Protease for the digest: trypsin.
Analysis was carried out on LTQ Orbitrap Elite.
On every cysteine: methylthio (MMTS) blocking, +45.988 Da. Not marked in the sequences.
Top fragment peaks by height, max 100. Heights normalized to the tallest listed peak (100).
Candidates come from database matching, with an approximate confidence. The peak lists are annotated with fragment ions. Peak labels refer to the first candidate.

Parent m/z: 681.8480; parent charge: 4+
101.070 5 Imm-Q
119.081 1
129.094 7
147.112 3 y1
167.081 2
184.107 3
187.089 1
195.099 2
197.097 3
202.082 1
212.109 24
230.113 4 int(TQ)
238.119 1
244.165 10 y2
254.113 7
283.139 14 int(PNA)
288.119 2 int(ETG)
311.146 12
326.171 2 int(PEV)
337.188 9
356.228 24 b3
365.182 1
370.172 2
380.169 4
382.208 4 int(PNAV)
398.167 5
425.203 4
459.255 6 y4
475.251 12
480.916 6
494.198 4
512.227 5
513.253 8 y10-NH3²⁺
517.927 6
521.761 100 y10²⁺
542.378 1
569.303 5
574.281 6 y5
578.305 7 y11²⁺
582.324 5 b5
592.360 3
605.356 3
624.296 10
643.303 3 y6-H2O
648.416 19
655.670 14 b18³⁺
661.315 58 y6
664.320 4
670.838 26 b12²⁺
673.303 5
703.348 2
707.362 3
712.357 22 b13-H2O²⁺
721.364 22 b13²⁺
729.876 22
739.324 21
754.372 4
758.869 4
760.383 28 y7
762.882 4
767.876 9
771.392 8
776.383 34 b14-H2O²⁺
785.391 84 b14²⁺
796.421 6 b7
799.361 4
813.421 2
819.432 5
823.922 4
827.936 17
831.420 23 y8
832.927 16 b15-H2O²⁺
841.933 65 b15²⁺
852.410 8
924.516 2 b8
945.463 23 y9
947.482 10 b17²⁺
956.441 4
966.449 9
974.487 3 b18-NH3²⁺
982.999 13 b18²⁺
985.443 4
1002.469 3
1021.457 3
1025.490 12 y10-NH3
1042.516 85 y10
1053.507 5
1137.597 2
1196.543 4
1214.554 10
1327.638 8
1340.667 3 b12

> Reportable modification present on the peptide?
None.

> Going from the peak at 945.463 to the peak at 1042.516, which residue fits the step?
Delta = 97.053; match: proline (P) (residue mass 97.053).

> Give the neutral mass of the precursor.
The expression (m/z − 1.00728) × 4 evaluates to 2723.363 Da.

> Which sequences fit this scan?
KVQPEVDKETGETQIPNAVSDNTPK
Confidence: very high

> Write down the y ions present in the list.
y1, y2, y4, y5, y6, y7, y8, y9, y10 and y11.

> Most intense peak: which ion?
At m/z 521.761: y10²⁺, corresponding to the last 10 residues (PNAVSDNTPK), charge 2+.

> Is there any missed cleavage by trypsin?
2 missed: after K1 and K8.